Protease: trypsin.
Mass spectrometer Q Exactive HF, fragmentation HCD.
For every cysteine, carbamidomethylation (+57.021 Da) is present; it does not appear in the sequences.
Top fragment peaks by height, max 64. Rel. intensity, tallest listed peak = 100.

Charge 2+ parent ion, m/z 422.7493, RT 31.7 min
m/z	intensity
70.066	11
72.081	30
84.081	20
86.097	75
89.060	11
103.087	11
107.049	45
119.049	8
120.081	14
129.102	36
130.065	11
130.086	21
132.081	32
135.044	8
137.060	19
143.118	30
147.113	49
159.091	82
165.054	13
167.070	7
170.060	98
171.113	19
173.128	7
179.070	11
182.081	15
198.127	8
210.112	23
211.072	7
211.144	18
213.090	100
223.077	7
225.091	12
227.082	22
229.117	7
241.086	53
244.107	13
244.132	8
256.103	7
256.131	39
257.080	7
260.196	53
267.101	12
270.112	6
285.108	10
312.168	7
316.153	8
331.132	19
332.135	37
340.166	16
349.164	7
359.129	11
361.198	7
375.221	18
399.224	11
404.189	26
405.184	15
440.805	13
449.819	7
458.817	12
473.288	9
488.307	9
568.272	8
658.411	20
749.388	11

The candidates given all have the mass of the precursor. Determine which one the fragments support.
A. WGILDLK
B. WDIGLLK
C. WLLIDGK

Best fit: A
Series b and y, matched ions: 6 for A, 3 for B and 2 for C.

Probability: 99%
What each peak is:
84.081 → imm K-NH3
86.097 → imm L/I
129.102 → y1-H2O
130.086 → y1-NH3
147.113 → y1
159.091 → imm W
244.107 → b2
260.196 → y2
375.221 → y3
399.224 → int. GILD
488.307 → y4
658.411 → y6